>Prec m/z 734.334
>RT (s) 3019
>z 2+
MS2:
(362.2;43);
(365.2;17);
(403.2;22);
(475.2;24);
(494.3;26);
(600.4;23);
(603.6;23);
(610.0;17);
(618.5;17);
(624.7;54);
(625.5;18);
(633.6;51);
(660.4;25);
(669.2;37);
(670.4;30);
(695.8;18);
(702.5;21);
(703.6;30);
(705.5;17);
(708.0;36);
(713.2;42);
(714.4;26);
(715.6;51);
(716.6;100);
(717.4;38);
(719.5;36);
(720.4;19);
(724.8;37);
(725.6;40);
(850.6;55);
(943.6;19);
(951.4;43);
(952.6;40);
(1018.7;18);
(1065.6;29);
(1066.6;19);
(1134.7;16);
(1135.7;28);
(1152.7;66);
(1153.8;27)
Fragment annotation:
y3: 365.2
y4: 494.3
y7: 850.6
y8: 951.4
y9: 1065.6
y10: 1152.7
y11^2: 633.6
b4: 403.2
b6: 618.5
y10-H2O: 1134.7
y10-NH3: 1135.7
b6-H2O: 600.4
precursor-H2O^2: 725.6
y9 M+1: 1066.6
y10 M+1: 1153.8
Leading candidate: SDISNTINEEMSK (prob. 0.99)
Formula: C58H98N16O26S
Calculated monoisotopic mass: 1466.6559 Da
Share of listed intensity explained: 37%
Bond coverage: 7 of 12
Neutral mass: 1466.653 Da

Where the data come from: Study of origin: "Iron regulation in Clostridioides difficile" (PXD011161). The biological material was derived from Clostridioides difficile 050-P50-2011. Experimental condition: material: cells (cytoplasmic proteome); genotype: wild type; treatment: high iron; dose: 15 µM iron; time: exponential growth phase; medium: Clostridium difficile minimal medium (CDMM). The protease here was trypsin. Acquisition: CID on LTQ Orbitrap Elite. Fragment masses are of low resolution, good to about 0.5 m/z.